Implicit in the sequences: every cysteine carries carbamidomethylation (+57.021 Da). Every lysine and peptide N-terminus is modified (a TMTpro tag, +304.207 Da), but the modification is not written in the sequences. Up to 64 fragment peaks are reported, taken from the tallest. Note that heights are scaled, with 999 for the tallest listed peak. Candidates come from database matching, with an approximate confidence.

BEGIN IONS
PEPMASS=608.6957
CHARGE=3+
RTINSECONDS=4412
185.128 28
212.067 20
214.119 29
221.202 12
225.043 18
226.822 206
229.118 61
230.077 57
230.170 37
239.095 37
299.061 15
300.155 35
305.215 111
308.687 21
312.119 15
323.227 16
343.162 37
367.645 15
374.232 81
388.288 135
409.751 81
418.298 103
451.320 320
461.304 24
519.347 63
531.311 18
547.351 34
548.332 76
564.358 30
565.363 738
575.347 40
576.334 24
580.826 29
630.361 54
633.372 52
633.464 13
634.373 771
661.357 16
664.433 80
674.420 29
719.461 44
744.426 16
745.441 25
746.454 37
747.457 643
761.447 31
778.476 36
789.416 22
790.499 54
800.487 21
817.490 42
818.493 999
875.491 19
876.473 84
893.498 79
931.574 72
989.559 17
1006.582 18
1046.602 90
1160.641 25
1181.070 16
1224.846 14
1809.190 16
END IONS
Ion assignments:
185.128,int. LA
214.119,int. NV
229.118,int. DL
230.077,int. N(+0.98)N
300.155,int. DLA
305.215,tag ion
343.162,int. IN(+0.98)N
418.298,b1
451.320,y1
519.347,b2
547.351,y2-H2O
548.332,y2-NH3
565.363,y2
634.373,b3
664.433,y3
719.461,a4
747.457,b4
761.447,y4-NH3
778.476,y4
790.499,a5
800.487,b5-H2O
818.493,b5
876.473,y5-NH3
893.498,y5
931.574,b6
989.559,y6-NH3
1006.582,y6
1046.602,b7
1160.641,b8
Sequences that fit:
1) LTDLAIN(+0.98)NVNK: low
2) LTDLALN(+0.98)NVNK: low
The sequence fits with Ile and with Leu.
Neutral mass: 1823.065 Da

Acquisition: Digestion of the proteins employed trypsin. MS/MS acquired on Orbitrap Fusion Lumos.